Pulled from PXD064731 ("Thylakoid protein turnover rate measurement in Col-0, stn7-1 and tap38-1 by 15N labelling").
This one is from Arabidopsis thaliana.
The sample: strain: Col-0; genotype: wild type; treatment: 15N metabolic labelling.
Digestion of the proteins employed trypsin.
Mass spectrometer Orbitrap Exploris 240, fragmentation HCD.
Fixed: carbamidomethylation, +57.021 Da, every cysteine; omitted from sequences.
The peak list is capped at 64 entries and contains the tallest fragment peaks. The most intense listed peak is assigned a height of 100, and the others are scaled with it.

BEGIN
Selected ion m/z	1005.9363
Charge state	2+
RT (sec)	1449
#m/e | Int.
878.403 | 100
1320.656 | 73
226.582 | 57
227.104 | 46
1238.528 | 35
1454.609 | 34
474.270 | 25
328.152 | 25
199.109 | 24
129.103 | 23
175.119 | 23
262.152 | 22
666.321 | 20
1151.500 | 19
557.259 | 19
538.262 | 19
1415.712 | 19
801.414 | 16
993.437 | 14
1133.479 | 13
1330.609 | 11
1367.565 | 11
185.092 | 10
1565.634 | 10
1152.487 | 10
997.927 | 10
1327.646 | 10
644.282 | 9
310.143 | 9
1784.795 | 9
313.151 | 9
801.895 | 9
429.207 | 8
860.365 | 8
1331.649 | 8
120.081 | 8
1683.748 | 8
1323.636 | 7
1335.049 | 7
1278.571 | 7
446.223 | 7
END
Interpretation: PETTQSESGTDPDQFESR, high, 99%
Modifications: none; Elemental formula: C81H123N23O37; Mass error: +6.5 ppm; Bonds covered: 12 of 17; Observed mass: 2009.858 Da
Fragment ions:
878.40 → y7
227.10 → b2
1238.53 → y11
1454.61 → y13
328.15 → b3
199.11 → a2
175.12 → y1
262.15 → y2
666.32 → y5
1151.50 → y10
557.26 → b5
538.26 → y4
993.44 → y8
1367.57 → y12
1565.63 → y14-NH3
310.14 → b3-H2O
860.37 → b8
120.08 → immonium F